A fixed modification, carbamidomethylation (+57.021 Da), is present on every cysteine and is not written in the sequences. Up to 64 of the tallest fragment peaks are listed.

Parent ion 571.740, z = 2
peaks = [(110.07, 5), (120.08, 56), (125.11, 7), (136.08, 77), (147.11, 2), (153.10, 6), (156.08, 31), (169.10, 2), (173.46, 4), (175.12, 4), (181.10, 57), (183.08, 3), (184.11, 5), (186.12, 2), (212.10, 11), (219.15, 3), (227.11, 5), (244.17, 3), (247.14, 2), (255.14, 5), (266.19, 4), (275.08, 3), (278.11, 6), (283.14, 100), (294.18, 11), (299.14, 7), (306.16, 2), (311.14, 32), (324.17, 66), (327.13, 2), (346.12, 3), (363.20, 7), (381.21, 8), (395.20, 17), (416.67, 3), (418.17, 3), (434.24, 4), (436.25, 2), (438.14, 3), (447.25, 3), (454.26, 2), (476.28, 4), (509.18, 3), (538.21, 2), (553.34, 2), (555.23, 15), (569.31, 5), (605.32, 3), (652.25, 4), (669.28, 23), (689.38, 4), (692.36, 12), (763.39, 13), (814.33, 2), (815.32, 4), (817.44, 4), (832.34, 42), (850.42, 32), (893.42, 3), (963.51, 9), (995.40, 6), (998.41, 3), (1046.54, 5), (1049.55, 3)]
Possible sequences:
  FYYNCAPAH | almost certain, 99%
Chemical formula: C53H67N13O14S | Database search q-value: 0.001 | Precursor neutral mass: 1141.465 Da | Specificity: one end was not made by the enzyme
Ion assignments: 156.08 -> y1; 227.11 -> y2; 324.17 -> y3; 395.20 -> y4; 555.23 -> y5; 669.28 -> y6; 832.34 -> y7; 416.67 -> y7^2; 995.40 -> y8; 311.14 -> b2; 306.16 -> y3-18; 652.25 -> y6-17; 815.32 -> y7-17; 283.14 -> a2; 169.10 -> int. AP; 275.08 -> int. NC; 278.11 -> int. YN; 299.14 -> int. YY-28; 327.13 -> int. YY; 346.12 -> int. NCA; 438.14 -> int. YNC; 509.18 -> int. YNCA; 110.07 -> imm H; 120.08 -> imm F; 136.08 -> imm Y

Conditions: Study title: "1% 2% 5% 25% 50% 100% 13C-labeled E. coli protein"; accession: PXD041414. The sample was taken from Escherichia coli. Experimental condition: material: cells; medium: M9 minimal medium with glucose; extract: TCA-acetone protein extract, FASP tryptic digest; treatment: 13C-glucose labelling; dose: 5% 13C atom abundance. Digest: trypsin. The mass spectrometer used was Orbitrap Fusion, with HCD as the fragmentation method.